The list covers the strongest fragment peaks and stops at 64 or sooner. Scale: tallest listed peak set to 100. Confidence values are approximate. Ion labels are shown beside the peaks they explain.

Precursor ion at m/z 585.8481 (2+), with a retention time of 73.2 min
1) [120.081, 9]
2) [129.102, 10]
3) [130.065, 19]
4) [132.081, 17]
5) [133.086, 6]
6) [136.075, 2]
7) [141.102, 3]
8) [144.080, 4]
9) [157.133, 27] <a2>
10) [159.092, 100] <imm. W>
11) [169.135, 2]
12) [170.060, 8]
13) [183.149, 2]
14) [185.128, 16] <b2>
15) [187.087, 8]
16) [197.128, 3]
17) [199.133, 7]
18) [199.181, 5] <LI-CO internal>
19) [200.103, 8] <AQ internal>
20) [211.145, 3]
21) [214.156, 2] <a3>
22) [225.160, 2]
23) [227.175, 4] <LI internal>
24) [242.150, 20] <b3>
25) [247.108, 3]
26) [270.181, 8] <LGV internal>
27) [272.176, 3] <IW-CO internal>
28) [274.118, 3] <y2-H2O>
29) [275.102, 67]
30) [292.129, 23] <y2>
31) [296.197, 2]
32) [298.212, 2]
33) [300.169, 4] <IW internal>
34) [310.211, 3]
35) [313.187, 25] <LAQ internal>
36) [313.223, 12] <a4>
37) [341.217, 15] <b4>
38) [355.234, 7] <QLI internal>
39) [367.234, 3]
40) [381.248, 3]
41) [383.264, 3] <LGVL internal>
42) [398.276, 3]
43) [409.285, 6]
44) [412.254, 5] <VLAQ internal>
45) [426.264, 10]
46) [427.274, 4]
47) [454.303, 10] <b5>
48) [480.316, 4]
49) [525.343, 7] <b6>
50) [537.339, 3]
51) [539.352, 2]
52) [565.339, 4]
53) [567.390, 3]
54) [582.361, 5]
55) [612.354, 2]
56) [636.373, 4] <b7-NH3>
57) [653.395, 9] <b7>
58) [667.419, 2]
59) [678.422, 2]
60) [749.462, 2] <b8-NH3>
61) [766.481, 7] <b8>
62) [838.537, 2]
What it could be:
  ALGVLAQLIWS [confident]
Calculated monoisotopic mass: 1169.6808 Da | Bond coverage: 8 of 10 | Measured neutral mass: 1169.682 Da

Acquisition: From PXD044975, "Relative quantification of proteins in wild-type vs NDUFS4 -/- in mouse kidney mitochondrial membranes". The sample originates from Mus musculus. Sample details: material: kidney mitochondrial membranes; genotype: Ndufs4 knockout (-/-); health: Leigh syndrome model; time: age 4-5 weeks. The digesting enzyme was trypsin. Note that the data were acquired on Q Exactive HF with HCD fragmentation.